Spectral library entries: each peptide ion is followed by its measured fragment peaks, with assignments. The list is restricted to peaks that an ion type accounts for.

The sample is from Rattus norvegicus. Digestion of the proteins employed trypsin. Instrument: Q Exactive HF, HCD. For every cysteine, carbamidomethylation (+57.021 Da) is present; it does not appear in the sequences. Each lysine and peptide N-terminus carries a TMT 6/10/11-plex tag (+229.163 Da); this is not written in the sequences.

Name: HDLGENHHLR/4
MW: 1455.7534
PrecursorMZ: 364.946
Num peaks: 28
102.055 6 immonium E
110.072 100 immonium H
112.087 6 immonium R-17
158.092 5 y1-17
159.077 4 internal GE-28
175.119 40 y1
184.118 23 b1^2
187.071 5 internal GE
213.135 17 y3^2
223.155 3 internal HL-28
230.170 25 cleaved tag
241.632 17 b2^2
251.151 5 internal HL
271.176 3 y2-17
281.664 7 y4^2
288.203 30 y2
326.684 3 b4^2
339.235 6 a1
367.229 29 b1
423.205 7 y7-17^2
425.263 27 y3
431.718 14 y7^2
482.258 36 b2
562.321 6 y4
676.362 4 y5
781.403 3 b5
862.423 3 y7
895.444 5 b6
Estimated confidence: high